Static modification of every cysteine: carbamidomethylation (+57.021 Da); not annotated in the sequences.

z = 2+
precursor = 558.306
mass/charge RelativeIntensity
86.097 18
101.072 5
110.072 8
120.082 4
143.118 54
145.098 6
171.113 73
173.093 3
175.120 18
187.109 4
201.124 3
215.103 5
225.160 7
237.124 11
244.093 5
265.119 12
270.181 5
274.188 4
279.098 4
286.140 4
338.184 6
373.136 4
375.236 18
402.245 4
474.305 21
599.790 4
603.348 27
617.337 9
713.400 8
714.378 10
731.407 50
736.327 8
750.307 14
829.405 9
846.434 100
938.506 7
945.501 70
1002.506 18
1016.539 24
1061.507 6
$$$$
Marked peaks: {"846.434": "y7", "171.113": "b2", "945.501": "y8", "143.118": "a2", "731.407": "y6", "603.348": "y5", "1016.539": "y9", "474.305": "y4", "175.120": "y1", "375.236": "y3", "714.378": "y6-17", "829.405": "y7-17", "713.400": "y6-18", "101.072": "Imm-Q", "215.103": "internal-VD", "270.181": "b3", "244.093": "internal-DQ", "274.188": "y2", "373.136": "internal-DQE", "286.140": "internal-AVD", "187.109": "internal-VD-28", "201.124": "internal-VT"}
Best hit: VAVDQEVTVR 99%
Mods: none
Chemical formula: C47H82N14O17
Share of listed intensity explained: 78%
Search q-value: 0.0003
Source protein: Asparagine--tRNA ligase (asnS, A0A7H8UJM9)
Location: 14-23
Neutral mass: 1114.597 Da

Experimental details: Organism of origin: Enterobacter cloacae. Conditions of this sample: strain: ATCC 23355; material: cell lysate; extract: streptavidin enrichment of click-labelled proteins. The digest was prepared with trypsin. Measurements were performed with Q Exactive Plus as the instrument. Fragment peaks have been charge-reduced to 1+ wherever their charge could be determined.